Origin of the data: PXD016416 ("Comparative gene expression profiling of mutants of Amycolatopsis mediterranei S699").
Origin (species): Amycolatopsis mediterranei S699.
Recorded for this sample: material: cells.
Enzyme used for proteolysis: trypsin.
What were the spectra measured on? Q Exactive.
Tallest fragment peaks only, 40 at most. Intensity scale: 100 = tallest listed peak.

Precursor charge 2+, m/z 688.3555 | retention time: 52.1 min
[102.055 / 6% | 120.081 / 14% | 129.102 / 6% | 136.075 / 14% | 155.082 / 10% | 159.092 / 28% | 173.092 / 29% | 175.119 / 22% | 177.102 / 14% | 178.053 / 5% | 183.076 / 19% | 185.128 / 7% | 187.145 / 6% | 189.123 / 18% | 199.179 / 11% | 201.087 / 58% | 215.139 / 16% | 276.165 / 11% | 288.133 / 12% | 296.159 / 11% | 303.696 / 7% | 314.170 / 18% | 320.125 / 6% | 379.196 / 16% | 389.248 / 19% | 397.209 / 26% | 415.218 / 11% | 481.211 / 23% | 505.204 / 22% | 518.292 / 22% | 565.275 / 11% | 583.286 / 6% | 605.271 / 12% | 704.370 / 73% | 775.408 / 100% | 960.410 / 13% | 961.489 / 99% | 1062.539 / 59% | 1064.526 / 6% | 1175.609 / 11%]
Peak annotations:
175.119: y1 +R
276.165: y2 +T
389.248: y3 +I
518.292: y4 +E
704.370: y5 +W
775.408: y6 +A
961.489: y7 +W
1062.539: y8 +T
1175.609: y9 +L
201.087: b2 +EA
314.170: b3 +L
415.218: b4 +T
183.076: b2-18
296.159: b3-18
397.209: b4-18
583.286: b5-18
102.055: a1
173.092: a2
185.128: internal AL
187.145: internal LT-28
215.139: internal LT
288.133: internal TW
159.092: imm(W)
Assignment: EALTWAWEITR, 99%
Formula: C64H94N16O18
Monoisotopic mass: 1374.6932 Da
Error: +2.4 ppm
Share of listed intensity explained: 76%
Bonds covered: 9 of 10
Measured neutral mass: 1374.696 Da
Stretches of unproven order: E1-A2